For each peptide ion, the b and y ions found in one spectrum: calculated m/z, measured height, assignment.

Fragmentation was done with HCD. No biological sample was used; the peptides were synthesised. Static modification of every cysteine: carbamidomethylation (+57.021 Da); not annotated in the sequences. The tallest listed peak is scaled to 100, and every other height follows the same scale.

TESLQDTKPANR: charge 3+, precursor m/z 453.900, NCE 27
175.1190 3 y1
229.1295 3 y4++
231.0975 21 b2
289.1619 1 y2
293.1770 1 y5++
318.1296 3 b3
343.7008 6 y6++
360.1990 1 y3
401.2143 3 y7++
457.2518 38 y4
465.2436 14 y8++
521.7856 9 y9++
559.2722 1 b5
565.3016 100 y10++
585.3467 4 y5
629.8229 14 y11++
674.2991 1 b6
686.3944 7 y6
801.4213 10 y7
929.4799 5 y8

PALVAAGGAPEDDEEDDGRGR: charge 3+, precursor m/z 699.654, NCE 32
169.0972 60 b2
175.1190 3 y1
223.1351 3 y4++
232.1404 3 y2
280.6486 4 y5++
282.1812 61 b3
381.2496 14 b4
445.2630 19 y4
452.2867 10 b5
467.2047 5 y8++
523.3239 4 b6
524.7181 12 y9++
560.2899 10 y5
582.2316 4 y10++
675.3169 2 y6
695.2793 21 y12++
730.7979 6 y13++
759.3086 13 y14++
787.8193 53 y15++
823.3379 57 y16++
858.8564 100 y17++
908.3906 40 y18++
933.4020 5 y8
933.4110 5 b19++
964.9327 19 y19++
1000.4512 9 y20++
1048.4290 3 y9
1389.5513 1 y12

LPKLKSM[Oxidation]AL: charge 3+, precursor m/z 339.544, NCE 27
132.1019 100 y1
203.1390 20 y2
211.1441 32 b2
339.2391 52 b3
403.7439 21 y7++
407.7464 17 b7++
437.2065 10 y4
443.2650 29 b8++
452.2702 86 y8++
565.3014 24 y5
678.3855 74 y6
806.4804 34 y7

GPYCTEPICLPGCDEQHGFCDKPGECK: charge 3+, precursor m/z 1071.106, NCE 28
147.1128 1 y1
155.0815 15 b2
307.1435 8 y2
318.1448 17 b3
436.1860 1 y3
478.1755 14 b4
493.2075 3 y4
579.2231 6 b5
590.2603 31 y5
599.2550 14 y10++
667.7844 5 y11++
708.2657 23 b6
718.3552 21 y6
731.8137 1 y12++
796.3350 5 y13++
805.3185 1 b7
833.3822 2 y7
853.8485 1 y14++
918.4026 7 b8
933.8638 2 y15++
962.3746 5 y16++
993.4128 5 y8
1007.9083 2 b17++
1010.9009 69 y17++
1036.4189 1 b18++
1067.4430 13 y18++
1078.4332 4 b9
1140.4812 3 y9
1147.4583 19 y19++
1189.9685 1 b20++
1191.5173 8 b10
1197.5027 10 y10
1204.0004 6 y20++
1247.4819 2 b21++
1252.5267 100 y21++
1311.5294 2 b22++
1317.0480 11 y22++
1334.5616 5 y11
1360.0558 1 b23++
1367.5719 17 y23++
1447.5872 9 y24++
1453.0879 1 b25++
1462.6202 2 y12
1529.1189 4 y25++
1591.6628 2 y13
1620.6492 1 b14
1706.6897 1 y14
1877.7502 1 b16

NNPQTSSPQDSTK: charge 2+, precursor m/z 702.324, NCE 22
229.0931 16 b2
248.1605 1 y2
326.1459 1 b3
450.2195 1 y4
454.2045 3 b4
555.2521 4 b5
588.2806 100 y11++
645.3021 6 y12++
675.3308 7 y6
729.3162 1 b7
762.3629 8 y7
849.3948 10 y8
950.4425 10 y9
1078.5011 3 y10
1175.5538 22 y11

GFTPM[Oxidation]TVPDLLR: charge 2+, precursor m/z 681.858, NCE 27
175.1190 1 y1
205.0972 5 b2
288.2030 1 y2
306.1448 5 b3
401.2871 2 y3
480.7628 1 y8++
516.3140 1 y4
529.2892 100 y9++
550.2330 1 b5
579.8130 15 y10++
613.3668 18 y5
712.4352 2 y6
750.3491 1 b7
813.4828 7 y7
960.5182 3 y8
1057.5710 12 y9
1075.5128 1 b10
1158.6188 1 y10

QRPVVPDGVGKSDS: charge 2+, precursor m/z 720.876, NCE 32
106.0499 1 y1
285.1670 38 b2
308.1089 3 y3
425.2325 6 b8++
436.2038 20 y4
481.2881 15 b4
493.2253 45 y5
567.3250 5 b11++
580.3566 100 b5
592.2937 4 y6
610.8409 33 b12++
649.3151 31 y7
668.3544 51 b13++
764.3421 2 y8
792.4363 59 b7
849.4577 32 b8
861.3948 50 y9
948.5261 70 b9
960.4633 7 y10
1005.5476 50 b10
1133.6426 8 b11
1156.5845 13 y12